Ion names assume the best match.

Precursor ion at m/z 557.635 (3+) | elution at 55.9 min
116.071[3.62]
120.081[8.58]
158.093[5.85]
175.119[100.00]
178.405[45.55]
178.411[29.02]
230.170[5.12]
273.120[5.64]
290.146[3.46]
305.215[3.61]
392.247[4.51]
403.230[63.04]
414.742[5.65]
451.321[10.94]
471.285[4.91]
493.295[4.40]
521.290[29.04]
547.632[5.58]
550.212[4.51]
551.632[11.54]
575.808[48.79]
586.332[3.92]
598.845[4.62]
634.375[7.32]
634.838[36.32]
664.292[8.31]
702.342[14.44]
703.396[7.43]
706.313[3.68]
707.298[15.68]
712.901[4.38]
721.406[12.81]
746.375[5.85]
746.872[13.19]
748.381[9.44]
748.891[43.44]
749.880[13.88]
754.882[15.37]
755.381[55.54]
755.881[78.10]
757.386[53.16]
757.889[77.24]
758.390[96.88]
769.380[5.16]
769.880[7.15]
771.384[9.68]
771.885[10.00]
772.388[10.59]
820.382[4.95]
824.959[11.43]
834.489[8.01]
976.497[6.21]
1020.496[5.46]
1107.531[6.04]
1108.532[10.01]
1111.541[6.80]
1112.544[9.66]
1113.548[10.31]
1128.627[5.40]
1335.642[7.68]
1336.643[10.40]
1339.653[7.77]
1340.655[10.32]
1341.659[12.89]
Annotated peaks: none
Likeliest peptide: not identified
Neutral mass: 1669.883 Da

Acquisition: The sample analysed here came from Homo sapiens. The proteins were cleaved with trypsin. Peptides were fragmented with HCD and the spectra were recorded on Orbitrap Fusion Lumos.